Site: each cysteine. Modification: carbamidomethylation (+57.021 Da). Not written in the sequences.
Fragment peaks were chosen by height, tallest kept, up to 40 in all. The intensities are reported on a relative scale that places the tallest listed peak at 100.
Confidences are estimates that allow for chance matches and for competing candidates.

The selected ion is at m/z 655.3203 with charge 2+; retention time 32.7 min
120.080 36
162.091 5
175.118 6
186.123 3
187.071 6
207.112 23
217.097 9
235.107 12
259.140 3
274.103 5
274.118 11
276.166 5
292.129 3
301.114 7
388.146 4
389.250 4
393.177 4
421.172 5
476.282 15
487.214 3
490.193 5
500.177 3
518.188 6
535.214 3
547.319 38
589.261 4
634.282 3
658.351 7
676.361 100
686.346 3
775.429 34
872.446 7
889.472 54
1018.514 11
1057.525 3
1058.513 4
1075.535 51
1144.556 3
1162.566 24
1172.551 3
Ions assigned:
676.361,y6
889.472,y8
1075.535,y10
547.319,y5
120.080,imm. F
775.429,y7
1162.566,y11
207.112,a2
476.282,y4
235.107,b2
274.118,b3-H2O
1018.514,y9
217.097,b2-H2O
658.351,y6-H2O
872.446,y8-NH3
301.114,int GEN
518.188,b5-NH3
175.118,y1
187.071,int GE
274.103,int SGE
276.166,y2
421.172,b4
389.250,y3
393.177,a4
1058.513,y10-NH3
388.146,int SGEN
1144.556,y11-H2O
292.129,b3
259.140,y2-NH3
535.214,b5
1057.525,y10-H2O
634.282,b6
Sequence: FSGENVEASLTR 0.99
Modifications: none
Formula: C55H88N16O21
Monoisotopic mass: 1308.6310 Da
Precursor error: -3.8 ppm
Cleavages seen: 11 of 11
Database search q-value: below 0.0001
Protein: SusC-like TonB-dependent receptor (Fjoh_3525, A5FE36)
Measured neutral mass: 1308.626 Da
Stretches of unproven order: none

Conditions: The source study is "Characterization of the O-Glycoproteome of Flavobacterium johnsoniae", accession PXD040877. The origin of the sample is Flavobacterium johnsoniae UW101. Experimental condition: strain: UW101; extract: SDS-PAGE gel bands, trypsin digest. Digestion was done with trypsin. The experiment used Orbitrap Fusion Lumos as its mass spectrometer.